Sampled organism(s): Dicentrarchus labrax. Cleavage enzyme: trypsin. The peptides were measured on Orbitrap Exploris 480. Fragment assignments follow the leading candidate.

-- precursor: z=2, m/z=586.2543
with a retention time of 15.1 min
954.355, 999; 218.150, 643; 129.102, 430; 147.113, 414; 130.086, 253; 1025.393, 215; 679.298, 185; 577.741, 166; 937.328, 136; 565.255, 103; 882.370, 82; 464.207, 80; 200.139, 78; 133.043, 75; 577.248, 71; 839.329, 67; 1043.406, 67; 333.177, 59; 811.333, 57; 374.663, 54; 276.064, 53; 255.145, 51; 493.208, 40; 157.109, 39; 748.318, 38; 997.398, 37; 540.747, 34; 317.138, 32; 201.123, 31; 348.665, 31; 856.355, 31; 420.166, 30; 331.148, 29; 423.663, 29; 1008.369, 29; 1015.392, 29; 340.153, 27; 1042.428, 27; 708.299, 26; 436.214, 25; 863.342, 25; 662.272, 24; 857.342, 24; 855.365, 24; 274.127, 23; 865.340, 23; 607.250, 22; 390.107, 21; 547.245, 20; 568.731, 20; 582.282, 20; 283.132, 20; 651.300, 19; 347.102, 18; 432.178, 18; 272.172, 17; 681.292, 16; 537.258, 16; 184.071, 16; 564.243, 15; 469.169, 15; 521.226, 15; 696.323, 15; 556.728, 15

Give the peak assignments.
147.113 = y1 +K, 218.150 = y2 +A, 333.177 = y3 +D, 493.208 = y4 +C(+57.02), 607.250 = y5 +N, 708.299 = y6 +T, 855.365 = y7 +F, 1015.392 = y8 +C(+57.02), 317.138 = b2 +RC(+57.02), 464.207 = b3 +F, 565.255 = b4 +T, 283.132 = b4++, 679.298 = b5 +N, 340.153 = b5++, 839.329 = b6 +C(+57.02), 420.166 = b6++, 954.355 = b7 +D, 1025.393 = b8 +A, 129.102 = y1-H2O, 130.086 = y1-NH3, 200.139 = y2-H2O, 201.123 = y2-NH3, 547.245 = b4-H2O, 274.127 = b4-H2O++, 662.272 = b5-NH3, 331.148 = b5-H2O++, 937.328 = b7-NH3, 469.169 = b7-NH3++, 1008.369 = b8-NH3, 436.214 = a3, 537.258 = a4, 651.300 = a5, 811.333 = a6, 997.398 = a8, 577.248 = precursor-H2O++, 577.741 = precursor-NH3++, 276.064 = C(+57.02)D internal, 347.102 = C(+57.02)DA internal, 390.107 = NC(+57.02)D internal, 133.043 = immonium C(cam)

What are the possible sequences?
1. RC(+57.02)FTNC(+57.02)DAK, probability 99%

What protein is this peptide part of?
EGF-like domain-containing protein (LOC127374539, A0A8C4H5Z3), residues 379 to 387.

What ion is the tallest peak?
Identity of m/z 954.355: b7 - the first 7 residues (RCFTNCD), charge 1+.

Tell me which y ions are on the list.
y1, y2, y3, y4, y5, y6, y7 and y8.